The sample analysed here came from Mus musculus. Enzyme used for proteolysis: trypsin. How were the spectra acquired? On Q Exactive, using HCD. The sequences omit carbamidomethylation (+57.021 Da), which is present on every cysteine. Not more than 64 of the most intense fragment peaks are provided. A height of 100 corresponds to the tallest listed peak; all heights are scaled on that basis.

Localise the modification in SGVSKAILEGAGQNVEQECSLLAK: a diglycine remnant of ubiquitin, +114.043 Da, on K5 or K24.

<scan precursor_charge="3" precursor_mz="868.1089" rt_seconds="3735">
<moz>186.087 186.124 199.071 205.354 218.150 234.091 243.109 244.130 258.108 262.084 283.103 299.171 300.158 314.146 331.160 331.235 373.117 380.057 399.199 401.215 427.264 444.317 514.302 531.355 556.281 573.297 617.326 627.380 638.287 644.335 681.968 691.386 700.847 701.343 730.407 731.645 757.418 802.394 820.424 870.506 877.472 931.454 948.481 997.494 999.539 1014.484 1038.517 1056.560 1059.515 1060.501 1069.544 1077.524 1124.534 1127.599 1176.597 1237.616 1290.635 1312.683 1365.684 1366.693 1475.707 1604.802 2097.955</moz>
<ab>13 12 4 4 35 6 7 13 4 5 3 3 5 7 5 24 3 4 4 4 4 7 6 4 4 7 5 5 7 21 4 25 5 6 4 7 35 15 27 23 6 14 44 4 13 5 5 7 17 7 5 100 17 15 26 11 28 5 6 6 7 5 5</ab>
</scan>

The site is K5: SGVSK[+114.0429]AILEGAGQNVEQECSLLAK. Ion evidence (y2+ at 218.150, y8+ at 948.481 and y9+ at 1077.524) fits K5, not K24.

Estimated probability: 99%
Fragment assignments:
internal GQ 186.087
y2+ 218.150
internal QN 243.109
b3+ 244.130
internal EQ 258.108
internal LEG 300.158
internal GAGQ 314.146
b4+ 331.160
y3+ 331.235
internal GQNV 399.199
internal SK[+114.0429]A 401.215
internal K[+114.0429]AI 427.264
y4+ 444.317
internal SK[+114.0429]AI 514.302
y5+ 531.355
b5-NH3+ 556.281
b5+ 573.297
b6+ 644.335
y6+ 691.386
y12-H2O++ 700.847
y12-NH3++ 701.343
b7+ 757.418
y15++ 802.394
y7+ 820.424
b8+ 870.506
y8-NH3+ 931.454
y8+ 948.481
b9+ 999.539
b10+ 1056.560
y9-H2O+ 1059.515
y9-NH3+ 1060.501
y9+ 1077.524
b11+ 1127.599
y10+ 1176.597
y11+ 1290.635
b13+ 1312.683
y13+ 1475.707